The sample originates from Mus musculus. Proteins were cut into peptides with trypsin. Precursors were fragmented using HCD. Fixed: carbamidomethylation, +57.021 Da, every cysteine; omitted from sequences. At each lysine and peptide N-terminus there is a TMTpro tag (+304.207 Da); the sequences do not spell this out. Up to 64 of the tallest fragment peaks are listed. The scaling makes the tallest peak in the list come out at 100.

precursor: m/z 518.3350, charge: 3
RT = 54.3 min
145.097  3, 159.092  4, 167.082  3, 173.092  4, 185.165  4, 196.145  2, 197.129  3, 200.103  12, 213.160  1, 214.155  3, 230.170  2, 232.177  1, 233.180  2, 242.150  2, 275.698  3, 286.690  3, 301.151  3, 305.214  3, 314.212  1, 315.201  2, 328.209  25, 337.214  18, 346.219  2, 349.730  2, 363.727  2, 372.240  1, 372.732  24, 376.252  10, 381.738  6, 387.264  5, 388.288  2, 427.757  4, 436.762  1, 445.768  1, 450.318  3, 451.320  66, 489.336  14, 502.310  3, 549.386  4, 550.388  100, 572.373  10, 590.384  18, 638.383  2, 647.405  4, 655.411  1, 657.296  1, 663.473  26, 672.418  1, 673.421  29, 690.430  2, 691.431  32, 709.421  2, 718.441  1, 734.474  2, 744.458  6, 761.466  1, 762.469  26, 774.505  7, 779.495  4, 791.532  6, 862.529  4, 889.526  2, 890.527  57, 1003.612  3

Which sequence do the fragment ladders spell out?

The 3+ precursor ion, m/z 518.3350, has neutral mass 1551.983 Da.

Start at 19.018 (water plus a proton) and follow the y series from the C-terminus:
y1 451.320: +432.302 = K(+304.21)
y2 550.388: +99.068 = V
y3 663.473: +113.085 = L/I
y4 791.532: +128.059 = Q
Difference between MH+ and the last y ion: 761.46 = a stretch of undetermined residues

b series, N-terminal residue first, counted from a proton (1.007):
b1 376.252: +375.245 = A with the terminal +304.21
b2 489.336: +113.084 = L/I
b3 590.384: +101.048 = T
b4 691.431: +101.047 = T
b5 762.469: +71.038 = A
b6 890.527: +128.058 = Q
b7 1003.612: +113.085 = L/I
Delta (MH+ - H2O - last b): 531.37 = a gap (could be K(+304.21) + V, in either order)

Calculated mass 1551.985 Da; matched peptide ALTTAQIVK. Caveat: nothing in these steps tells L from I.

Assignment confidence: 99%
Peaks accounted for:
internal-TA-CO	145.10
internal-TA	173.09
internal-IV-CO	185.17
internal-AQ	200.10
internal-IV	213.16
internal-QI-CO	214.16
internal-QI	242.15
y_2²⁺	275.70
internal-TAQ	301.15
whole tag	305.21
b_1	376.25
y_1	451.32
b_2	489.34
y_2	550.39
b_3-H2O	572.37
b_3	590.38
y_3	663.47
b_4-H2O	673.42
b_4	691.43
a_5	734.47
b_5-H2O	744.46
b_5	762.47
y_4-NH3	774.51
y_4	791.53
a_6	862.53
b_6	890.53
b_7	1003.61